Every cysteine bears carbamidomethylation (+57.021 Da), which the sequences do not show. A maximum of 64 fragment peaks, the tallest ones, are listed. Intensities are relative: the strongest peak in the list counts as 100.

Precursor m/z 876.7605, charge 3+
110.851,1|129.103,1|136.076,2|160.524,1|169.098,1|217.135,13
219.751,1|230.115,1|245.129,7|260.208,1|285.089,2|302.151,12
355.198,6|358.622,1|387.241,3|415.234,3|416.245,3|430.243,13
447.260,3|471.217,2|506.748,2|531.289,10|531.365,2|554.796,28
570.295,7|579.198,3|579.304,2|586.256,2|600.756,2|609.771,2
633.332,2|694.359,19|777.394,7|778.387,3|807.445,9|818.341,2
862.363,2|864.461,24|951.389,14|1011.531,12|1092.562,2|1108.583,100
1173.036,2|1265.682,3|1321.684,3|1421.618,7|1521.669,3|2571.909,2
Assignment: VSSVAGMGM[+15.9949]DPSTAGGVPFGLYTPASR, probability 50%; alternatively VSSVAGM[+15.9949]GMDPSTAGGVPFGLYTPASR, probability 40%
Protein: E3 ubiquitin-protein ligase ZNRF1 (ZNRF1, Q8ND25) | Taxon: Homo sapiens | Observed mass: 2627.260 Da
Peaks accounted for (top candidate): 430.243 = y4 | 531.289 = y5 | 694.359 = y6 | 807.445 = y7 | 864.461 = y8 | 1011.531 = y9 | 1108.583 = y10 | 554.796 = y10^2 | 1321.684 = y13 | 951.389 = b10 | 1421.618 = b16 | 245.129 = y2-NH3 | 169.098 = b2-H2O | 355.198 = b4-H2O | 818.341 = b9-H2O | 230.115 = internal TAG | 302.151 = internal PFG | 415.234 = internal PFGL | 136.076 = Imm-Y

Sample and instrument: The sample was taken from Homo sapiens. Fragmentation was done with HCD.